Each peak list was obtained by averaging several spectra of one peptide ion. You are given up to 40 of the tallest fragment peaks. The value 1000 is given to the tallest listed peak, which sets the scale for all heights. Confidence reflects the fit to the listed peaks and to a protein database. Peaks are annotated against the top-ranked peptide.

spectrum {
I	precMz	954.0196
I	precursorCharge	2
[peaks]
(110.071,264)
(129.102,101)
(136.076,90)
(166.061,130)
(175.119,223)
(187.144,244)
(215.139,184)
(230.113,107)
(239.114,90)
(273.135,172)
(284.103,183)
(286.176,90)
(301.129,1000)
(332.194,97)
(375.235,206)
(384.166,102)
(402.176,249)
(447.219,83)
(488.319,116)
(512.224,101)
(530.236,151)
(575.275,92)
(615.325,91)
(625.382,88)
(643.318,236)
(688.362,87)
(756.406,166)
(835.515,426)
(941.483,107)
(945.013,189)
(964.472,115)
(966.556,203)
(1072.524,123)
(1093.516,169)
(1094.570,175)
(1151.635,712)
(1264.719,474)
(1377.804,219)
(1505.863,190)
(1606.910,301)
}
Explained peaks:
ion	m/z
y1	175.119
y3	375.235
y4	488.319
y5	625.382
y7	835.515
y8	966.556
y10	1151.635
y11	1264.719
y12	1377.804
y13	1505.863
y14	1606.910
b2	301.129
b3	402.176
b4	530.236
b5	643.318
b6	756.406
b8	941.483
b9	1072.524
b3-H2O	384.166
b4-H2O	512.224
a2	273.135
a5	615.325
p-H2O++	945.013
int TQ	230.113
int HT	239.114
H immonium	110.071
Y immonium	136.076
Candidate peptides:
1. YHTQLLGQMPLHISLR (confidence 99%)
Mods: none | Molecular formula: C86H139N25O22S | Calculated mass: 1906.0247 Da | Backbone bonds with an ion: 11 of 15 | Organism: Escherichia coli

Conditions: The sample analysed here came from Escherichia coli. Precursors were fragmented using HCD.